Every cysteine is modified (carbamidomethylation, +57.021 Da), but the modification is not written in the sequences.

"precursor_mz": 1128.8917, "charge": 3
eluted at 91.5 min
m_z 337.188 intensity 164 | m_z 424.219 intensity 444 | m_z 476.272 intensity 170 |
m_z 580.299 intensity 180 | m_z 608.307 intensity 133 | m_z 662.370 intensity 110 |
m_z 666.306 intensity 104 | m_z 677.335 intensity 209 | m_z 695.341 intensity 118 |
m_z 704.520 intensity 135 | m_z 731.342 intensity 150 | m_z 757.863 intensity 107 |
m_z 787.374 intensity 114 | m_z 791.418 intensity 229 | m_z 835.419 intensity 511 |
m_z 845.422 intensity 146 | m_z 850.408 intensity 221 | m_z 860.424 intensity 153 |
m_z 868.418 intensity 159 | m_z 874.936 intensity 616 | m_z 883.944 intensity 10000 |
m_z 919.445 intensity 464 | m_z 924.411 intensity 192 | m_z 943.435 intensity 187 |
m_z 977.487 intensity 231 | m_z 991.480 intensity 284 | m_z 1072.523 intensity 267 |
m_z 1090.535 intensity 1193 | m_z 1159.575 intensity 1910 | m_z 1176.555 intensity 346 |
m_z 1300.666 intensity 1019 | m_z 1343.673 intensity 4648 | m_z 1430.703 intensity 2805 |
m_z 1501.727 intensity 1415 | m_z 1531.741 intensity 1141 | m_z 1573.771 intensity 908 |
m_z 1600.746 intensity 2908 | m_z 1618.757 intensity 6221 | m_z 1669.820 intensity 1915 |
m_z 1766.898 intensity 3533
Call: AQAATPHPAASSPLCASPPAASPSPAAEESVSLEK (confidence 90%)
Elemental formula: C144H230N40O52S
Calculated mass: 3383.6303 Da
Precursor mass error: +6.8 ppm
Intensity explained: 92%
Source protein: AAA family protein (TGRH88_008460, A0A7J6KDK5)
Residues: 243-277
Species: Toxoplasma gondii
Stretches of unproven order: A1-H7, P8-A9, A10-S12, P13-L14, C15-A16, P19-A20, P23-S24, P25-A26, A27-E28, S30-V31, S32-K35
Peak identities:
m_z 337.188 intensity 164 ion int PPAA | m_z 424.219 intensity 444 ion int PPAAS | m_z 476.272 intensity 170 ion y4 |
m_z 580.299 intensity 180 ion y11^2 | m_z 608.307 intensity 133 ion ? | m_z 662.370 intensity 110 ion y6 |
m_z 666.306 intensity 104 ion ? | m_z 677.335 intensity 209 ion b7 | m_z 695.341 intensity 118 ion ? |
m_z 704.520 intensity 135 ion ? | m_z 731.342 intensity 150 ion ? | m_z 757.863 intensity 107 ion b16-17^2 |
m_z 787.374 intensity 114 ion ? | m_z 791.418 intensity 229 ion y7 | m_z 835.419 intensity 511 ion y17^2 |
m_z 845.422 intensity 146 ion b9 | m_z 850.408 intensity 221 ion ? | m_z 860.424 intensity 153 ion ? |
m_z 868.418 intensity 159 ion ? | m_z 874.936 intensity 616 ion y18-18^2 | m_z 883.944 intensity 10000 ion y18^2 |
m_z 919.445 intensity 464 ion ? | m_z 924.411 intensity 192 ion ? | m_z 943.435 intensity 187 ion ? |
m_z 977.487 intensity 231 ion ? | m_z 991.480 intensity 284 ion y9 | m_z 1072.523 intensity 267 ion b12-18 |
m_z 1090.535 intensity 1193 ion b12 | m_z 1159.575 intensity 1910 ion y11 | m_z 1176.555 intensity 346 ion ? |
m_z 1300.666 intensity 1019 ion b14 | m_z 1343.673 intensity 4648 ion y13 | m_z 1430.703 intensity 2805 ion y14 |
m_z 1501.727 intensity 1415 ion y15 | m_z 1531.741 intensity 1141 ion b16 | m_z 1573.771 intensity 908 ion ? |
m_z 1600.746 intensity 2908 ion b17-18 | m_z 1618.757 intensity 6221 ion b17 | m_z 1669.820 intensity 1915 ion y17 |
m_z 1766.898 intensity 3533 ion y18

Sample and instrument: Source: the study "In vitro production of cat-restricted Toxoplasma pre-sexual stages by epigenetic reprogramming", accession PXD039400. Species listed for the study: Homo sapiens and Toxoplasma gondii RH. Recorded for this sample: strain: RH AP2XII-1 mAID / AP2XI-2 mAID; material: infected human foreskin fibroblast cells; genotype: AP2XII-1 and AP2XI-2 conditional double knockdown (auxin-inducible degron); treatment: indole-3-acetic acid (AP2 depletion); time: 48 h; medium: DMEM with 10% fetal bovine serum. Digestion was done with trypsin. Acquisition was done on Q Exactive HF.